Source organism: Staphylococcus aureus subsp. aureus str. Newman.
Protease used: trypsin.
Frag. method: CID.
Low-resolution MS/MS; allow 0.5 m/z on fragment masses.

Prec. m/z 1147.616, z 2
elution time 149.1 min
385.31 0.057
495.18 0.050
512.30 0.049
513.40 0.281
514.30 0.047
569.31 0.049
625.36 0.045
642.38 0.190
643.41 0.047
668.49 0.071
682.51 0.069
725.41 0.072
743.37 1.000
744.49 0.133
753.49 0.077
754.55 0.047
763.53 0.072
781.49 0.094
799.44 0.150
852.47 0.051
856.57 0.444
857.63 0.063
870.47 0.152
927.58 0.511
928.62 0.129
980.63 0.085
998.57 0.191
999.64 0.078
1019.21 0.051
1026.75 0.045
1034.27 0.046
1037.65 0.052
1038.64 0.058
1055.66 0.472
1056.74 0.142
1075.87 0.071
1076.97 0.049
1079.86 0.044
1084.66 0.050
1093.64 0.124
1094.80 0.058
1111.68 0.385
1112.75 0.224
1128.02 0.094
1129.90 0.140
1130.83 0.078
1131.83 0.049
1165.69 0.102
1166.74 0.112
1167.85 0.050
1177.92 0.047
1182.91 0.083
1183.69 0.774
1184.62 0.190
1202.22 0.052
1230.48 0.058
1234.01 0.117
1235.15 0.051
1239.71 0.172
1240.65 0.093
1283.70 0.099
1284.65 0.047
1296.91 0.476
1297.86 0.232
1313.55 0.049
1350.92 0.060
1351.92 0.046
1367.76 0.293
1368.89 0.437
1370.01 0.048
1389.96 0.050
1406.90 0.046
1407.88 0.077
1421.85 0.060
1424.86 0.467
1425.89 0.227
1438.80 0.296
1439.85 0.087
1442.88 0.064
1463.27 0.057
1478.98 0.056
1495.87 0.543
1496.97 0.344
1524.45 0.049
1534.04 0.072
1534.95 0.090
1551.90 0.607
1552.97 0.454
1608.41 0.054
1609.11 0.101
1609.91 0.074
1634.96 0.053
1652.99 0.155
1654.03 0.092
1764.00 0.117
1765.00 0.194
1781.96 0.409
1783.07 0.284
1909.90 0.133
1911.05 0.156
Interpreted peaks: y3 (385.31); y4 (513.40); y5 (642.38); y6 (743.37); y7 (856.57); y8 (927.58); y9 (1055.66); y10 (1183.69); y11 (1296.91); y12 (1424.86); y13 (1495.87); y14 (1609.11); y18++ (1019.21); b8 (799.44); b9 (870.47); b10 (998.57); b11 (1111.68); b12 (1239.71); b13 (1367.76); b14 (1438.80); b15 (1551.90); b16 (1652.99); b17 (1781.96); b18 (1909.90); y5-NH3 (625.36); y6-H2O (725.41); y9-H2O (1037.65); y9-NH3 (1038.64); y10-H2O (1165.69); y10-NH3 (1166.74); y12-H2O (1406.90); y12-NH3 (1407.88); b7-H2O (668.49); b8-H2O (781.49); b9-H2O (852.47); b10-H2O (980.63); b11-H2O (1093.64); b14-NH3 (1421.85); b15-H2O (1534.04); b15-NH3 (1534.95); b16-H2O (1634.96); b17-H2O (1764.00); b17-NH3 (1765.00); y4 M+1 (514.30); y5 M+1 (643.41); y6 M+1 (744.49); y7 M+1 (857.63); y8 M+1 (928.62); b10 M+1 (999.64); y9 M+1 (1056.74); b11-H2O M+1 (1094.80); b11 M+1 (1112.75); y10-NH3 M+1 (1167.85); y10 M+1 (1184.62); b12 M+1 (1240.65); y11 M+1 (1297.86); y12 M+1 (1425.89); b14 M+1 (1439.85); y13 M+1 (1496.97); b15 M+1 (1552.97); y14 M+1 (1609.91); b16 M+1 (1654.03); b17 M+1 (1783.07); b18 M+1 (1911.05)
What it could be:
  GVTVEEAIAQLQQAITEQLSR(+10) (99%)
PTMs: a heavy SILAC label on R21
Molecular formula: C91[13C]6H166N24[15N]4O35
Monoisotopic mass: 2293.2153 Da
Protein: Cyclic-di-AMP phosphodiesterase (NWMN_0013, A0A0H3K601)
Protein positions: 631-651
Observed mass: 2293.217 Da
Stretches of unproven order: G1-T3, V4-A7, L19-R21